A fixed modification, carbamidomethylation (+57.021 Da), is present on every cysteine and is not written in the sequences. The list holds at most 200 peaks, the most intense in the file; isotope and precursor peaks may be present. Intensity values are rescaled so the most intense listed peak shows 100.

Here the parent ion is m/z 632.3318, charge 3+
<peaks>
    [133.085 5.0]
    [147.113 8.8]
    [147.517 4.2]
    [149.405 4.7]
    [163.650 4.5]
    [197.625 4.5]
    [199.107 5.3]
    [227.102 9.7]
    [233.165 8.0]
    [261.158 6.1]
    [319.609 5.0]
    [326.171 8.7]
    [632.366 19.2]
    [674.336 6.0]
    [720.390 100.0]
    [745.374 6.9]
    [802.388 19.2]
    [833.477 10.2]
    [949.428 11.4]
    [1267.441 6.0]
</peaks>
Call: WAM[Oxidation]LGVAGM[Oxidation]LLPEVFTK
Probability: 90%
Chemical formula: C88H139N19O23S2
Theoretical neutral mass: 1893.9733 Da
Precursor mass error: +0.2 ppm
Explained intensity: 73%
Backbone bonds with an ion: 7 of 16
From protein: Chlorophyll a-b binding protein 4, chloroplastic (LHCA4, P27521)
Taxon: Arabidopsis thaliana
Observed mass: 1893.974 Da
Fragment annotation:
147.113 → y1
720.390 → y6
833.477 → y7
674.336 → b6
745.374 → b7
802.388 → b8
949.428 → b9
199.107 → internal PE-CO
227.102 → internal PE
326.171 → internal PEV

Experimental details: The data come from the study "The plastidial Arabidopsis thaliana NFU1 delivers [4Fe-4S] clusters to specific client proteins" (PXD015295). The sample was prepared from Arabidopsis thaliana. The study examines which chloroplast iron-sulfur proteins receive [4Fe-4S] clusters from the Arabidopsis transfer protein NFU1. Experimental condition: material: seedlings; time: 14 days; extract: anti-GFP co-immunoprecipitate. Protease for the digest: trypsin. The data come from Q Exactive. The software merged each recognised isotope cluster into one peak at charge 1.